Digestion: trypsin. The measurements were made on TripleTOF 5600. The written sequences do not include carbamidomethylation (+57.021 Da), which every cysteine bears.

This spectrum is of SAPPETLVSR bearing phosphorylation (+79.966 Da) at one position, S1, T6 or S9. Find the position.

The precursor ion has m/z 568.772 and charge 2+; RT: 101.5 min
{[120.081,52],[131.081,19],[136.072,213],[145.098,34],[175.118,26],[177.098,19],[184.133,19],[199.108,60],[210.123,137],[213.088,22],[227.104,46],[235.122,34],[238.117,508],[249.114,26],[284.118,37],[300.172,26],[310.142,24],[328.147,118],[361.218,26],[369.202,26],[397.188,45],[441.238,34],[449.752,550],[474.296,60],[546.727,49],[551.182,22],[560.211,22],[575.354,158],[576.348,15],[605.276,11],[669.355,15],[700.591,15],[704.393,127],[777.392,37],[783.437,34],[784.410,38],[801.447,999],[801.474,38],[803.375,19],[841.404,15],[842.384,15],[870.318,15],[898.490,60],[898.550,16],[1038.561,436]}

S1 bears the modification, and the peptide is S[Phospho]APPETLVSR. Ion(s) y(8)++ at 449.752, y(5) at 575.354 and y(7) at 801.447: match for S1, no match for T6. Compatible with y(8)++ at 449.752, y(5) at 575.354 and y(7) at 801.447: S1. Not compatible: S9.

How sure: near certain, 99%
Fragment ions: 175.118 = y(1), 199.108 = PE-CO internal, 227.104 = PE internal, 238.117 = b(3)-H3PO4, 328.147 = PET internal, 361.218 = y(3), 441.238 = y(8)-NH3++, 449.752 = y(8)++, 474.296 = y(4), 575.354 = y(5), 704.393 = y(6), 783.437 = y(7)-H2O, 784.410 = y(7)-NH3, 801.447 = y(7), 898.490 = y(8)